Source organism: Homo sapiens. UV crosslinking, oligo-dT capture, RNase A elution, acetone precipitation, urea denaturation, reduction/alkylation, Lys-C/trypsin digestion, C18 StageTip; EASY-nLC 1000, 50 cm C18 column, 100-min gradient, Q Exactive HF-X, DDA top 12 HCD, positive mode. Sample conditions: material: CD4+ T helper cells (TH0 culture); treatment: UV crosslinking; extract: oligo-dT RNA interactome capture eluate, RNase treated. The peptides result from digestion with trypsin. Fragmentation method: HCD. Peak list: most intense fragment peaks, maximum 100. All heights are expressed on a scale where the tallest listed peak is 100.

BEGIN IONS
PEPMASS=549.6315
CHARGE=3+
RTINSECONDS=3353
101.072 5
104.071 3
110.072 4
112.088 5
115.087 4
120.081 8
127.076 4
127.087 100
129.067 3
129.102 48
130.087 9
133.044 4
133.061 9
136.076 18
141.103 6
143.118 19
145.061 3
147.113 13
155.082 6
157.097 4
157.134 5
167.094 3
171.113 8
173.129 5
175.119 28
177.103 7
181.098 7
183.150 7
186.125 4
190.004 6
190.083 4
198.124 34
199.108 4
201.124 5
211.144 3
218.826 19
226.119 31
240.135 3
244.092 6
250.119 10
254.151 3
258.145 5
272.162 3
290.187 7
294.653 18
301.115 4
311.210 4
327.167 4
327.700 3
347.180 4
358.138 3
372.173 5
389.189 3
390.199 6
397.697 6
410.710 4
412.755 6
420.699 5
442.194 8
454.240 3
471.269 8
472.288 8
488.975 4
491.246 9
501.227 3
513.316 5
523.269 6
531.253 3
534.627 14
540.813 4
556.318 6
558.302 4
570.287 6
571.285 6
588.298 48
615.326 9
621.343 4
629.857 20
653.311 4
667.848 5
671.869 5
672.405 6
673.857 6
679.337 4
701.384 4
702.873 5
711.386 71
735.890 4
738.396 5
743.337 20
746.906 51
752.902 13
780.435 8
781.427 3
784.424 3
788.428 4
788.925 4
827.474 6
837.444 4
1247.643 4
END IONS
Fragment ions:
| m/z | ion |
|---|---|
| 175.119 | y1 |
| 827.474 | y7 |
| 556.318 | y9(2+) |
| 629.857 | y10(2+) |
| 711.386 | y11(2+) |
| 746.906 | y12(2+) |
| 155.082 | b1 |
| 226.119 | b2 |
| 410.710 | b6(2+) |
| 621.343 | y10-NH3(2+) |
| 702.873 | y11-NH3(2+) |
| 738.396 | y12-NH3(2+) |
| 127.087 | a1 |
| 198.124 | a2 |
| 244.092 | internal EN |
| 101.072 | immonium Q |
| 112.088 | immonium R-NH3 |
| 120.081 | immonium F |
| 136.076 | immonium Y |
Top candidate: [+57.0215]-PAYFQRPENALKR (confidence 0.65)
Observed mass: 1645.873 Da